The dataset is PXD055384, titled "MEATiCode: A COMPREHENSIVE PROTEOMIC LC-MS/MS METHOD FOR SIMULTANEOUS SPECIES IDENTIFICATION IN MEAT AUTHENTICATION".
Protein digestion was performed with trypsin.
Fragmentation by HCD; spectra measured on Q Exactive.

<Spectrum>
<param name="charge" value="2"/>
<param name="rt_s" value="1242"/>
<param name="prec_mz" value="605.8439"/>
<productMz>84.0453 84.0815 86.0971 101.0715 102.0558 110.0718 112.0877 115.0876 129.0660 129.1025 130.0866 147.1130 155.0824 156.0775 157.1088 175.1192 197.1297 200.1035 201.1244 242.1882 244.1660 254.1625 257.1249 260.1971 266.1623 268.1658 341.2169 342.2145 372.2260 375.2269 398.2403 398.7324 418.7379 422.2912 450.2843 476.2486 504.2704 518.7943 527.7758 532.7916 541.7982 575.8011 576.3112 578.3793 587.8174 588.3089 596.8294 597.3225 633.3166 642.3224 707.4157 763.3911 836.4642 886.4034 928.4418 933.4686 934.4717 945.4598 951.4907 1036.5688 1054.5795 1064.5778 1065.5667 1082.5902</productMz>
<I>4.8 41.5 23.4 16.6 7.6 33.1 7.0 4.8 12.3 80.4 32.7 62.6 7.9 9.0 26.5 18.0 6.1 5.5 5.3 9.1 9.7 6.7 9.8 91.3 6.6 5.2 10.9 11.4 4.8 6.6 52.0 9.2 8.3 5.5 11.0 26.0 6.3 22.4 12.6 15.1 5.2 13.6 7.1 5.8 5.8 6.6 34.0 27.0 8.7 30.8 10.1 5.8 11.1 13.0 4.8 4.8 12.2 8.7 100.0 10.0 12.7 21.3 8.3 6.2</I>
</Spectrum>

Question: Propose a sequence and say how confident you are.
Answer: RPPVKEEDLK
Confidence: 0.99

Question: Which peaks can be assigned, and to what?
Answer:
y1 147.1130
y2 260.1971
y3 375.2269
y4 504.2704
y5 633.3166
y9 1054.5795
b2 254.1625
b4 450.2843
b5 578.3793
b6 707.4157
b7 836.4642
b7 2+ 418.7379
b8 951.4907
b8 2+ 476.2486
b9 1064.5778
b9 2+ 532.7916
y1-H2O 129.1025
y1-NH3 130.0866
y2-H2O 242.1882
y9-H2O 1036.5688
y9-H2O 2+ 518.7943
b8-NH3 934.4717
a4 422.2912
int. PV 197.1297
immonium E-H2O 84.0453
immonium K-NH3 84.0815
immonium L/I 86.0971
immonium E 102.0558
immonium R-NH3 112.0877

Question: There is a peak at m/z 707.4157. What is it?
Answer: The ion at m/z 707.4157 is b6, corresponding to the first 6 residues (RPPVKE), charge 1+.

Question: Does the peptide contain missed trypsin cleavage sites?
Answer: Missed cleavages: 1; C-terminal to K5.